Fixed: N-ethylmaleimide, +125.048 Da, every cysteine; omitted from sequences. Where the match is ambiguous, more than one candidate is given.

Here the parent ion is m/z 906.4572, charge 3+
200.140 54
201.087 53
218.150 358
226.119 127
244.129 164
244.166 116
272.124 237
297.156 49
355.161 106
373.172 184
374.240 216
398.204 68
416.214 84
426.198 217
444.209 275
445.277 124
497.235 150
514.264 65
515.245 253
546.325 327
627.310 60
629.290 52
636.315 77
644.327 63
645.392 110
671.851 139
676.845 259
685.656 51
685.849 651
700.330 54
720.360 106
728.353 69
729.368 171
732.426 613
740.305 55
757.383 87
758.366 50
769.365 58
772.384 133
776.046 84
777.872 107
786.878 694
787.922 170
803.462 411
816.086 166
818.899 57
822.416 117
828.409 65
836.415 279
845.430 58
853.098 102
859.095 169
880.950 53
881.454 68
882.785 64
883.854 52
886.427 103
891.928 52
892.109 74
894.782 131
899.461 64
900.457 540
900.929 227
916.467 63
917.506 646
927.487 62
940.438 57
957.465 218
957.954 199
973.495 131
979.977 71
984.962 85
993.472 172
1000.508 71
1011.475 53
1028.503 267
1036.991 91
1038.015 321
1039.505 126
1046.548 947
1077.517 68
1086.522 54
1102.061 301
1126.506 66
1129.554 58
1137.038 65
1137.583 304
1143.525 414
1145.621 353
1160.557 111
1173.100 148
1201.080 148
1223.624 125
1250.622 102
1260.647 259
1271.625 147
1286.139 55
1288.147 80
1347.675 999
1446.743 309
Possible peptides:
1. AAETAAKENAADKVSDVENASVTAGVAK (99%)
Formula: C112H189N33O45
Mass error: -0.6 ppm
Matched intensity: 87%
Bond coverage: 27 of 27
Species: Drosophila melanogaster
Measured neutral mass: 2716.350 Da
Order taken from the database: none
Explained peaks: 218.150 y2 | 374.240 y4 | 445.277 y5 | 546.325 y6 | 645.392 y7 | 732.426 y8 | 803.462 y9 | 917.506 y10 | 1046.548 y11 | 1145.621 y12 | 1260.647 y13 | 1347.675 y14 | 1446.743 y15 | 787.922 y16²⁺ | 845.430 y17²⁺ | 880.950 y18²⁺ | 916.467 y19²⁺ | 973.495 y20²⁺ | 1038.015 y21²⁺ | 1102.061 y22²⁺ | 1137.583 y23²⁺ | 1173.100 y24²⁺ | 1223.624 y25²⁺ | 816.086 y25³⁺ | 1288.147 y26²⁺ | 859.095 y26³⁺ | 882.785 y27³⁺ | 272.124 b3 | 373.172 b4 | 444.209 b5 | 515.245 b6 | 772.384 b8 | 886.427 b9 | 957.465 b10 | 1028.503 b11 | 1143.525 b12 | 1271.625 b13 | 636.315 b13²⁺ | 685.849 b14²⁺ | 729.368 b15²⁺ | 786.878 b16²⁺ | 836.415 b17²⁺ | 900.929 b18²⁺ | 957.954 b19²⁺ | 993.472 b20²⁺ | 1036.991 b21²⁺ | 1086.522 b22²⁺ | 1137.038 b23²⁺ | 1201.080 b25²⁺ | 1250.622 b26²⁺ | 1286.139 b27²⁺ | 200.140 y2-H2O | 355.161 b4-H2O | 426.198 b5-H2O | 497.235 b6-H2O | 940.438 b10-NH3 | 1011.475 b11-NH3 | 1126.506 b12-NH3 | 627.310 b13-H2O²⁺ | 676.845 b14-H2O²⁺ | 720.360 b15-H2O²⁺ | 777.872 b16-H2O²⁺ | 891.928 b18-H2O²⁺ | 984.962 b20-NH3²⁺ | 1077.517 b22-H2O²⁺ | 244.129 a3 | 416.214 a5 | 1000.508 a11 | 900.457 parent-H2O³⁺ | 201.087 int AE | 881.454 y18²⁺ 13C

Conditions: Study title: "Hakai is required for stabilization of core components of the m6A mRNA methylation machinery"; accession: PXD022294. Species sampled: Drosophila melanogaster. Experimental condition: strain: S2R+; material: cells; genotype: control knockdown (lacZ dsRNA). The proteins were cleaved with trypsin. MS instrument: Q Exactive Plus | fragmentation: HCD.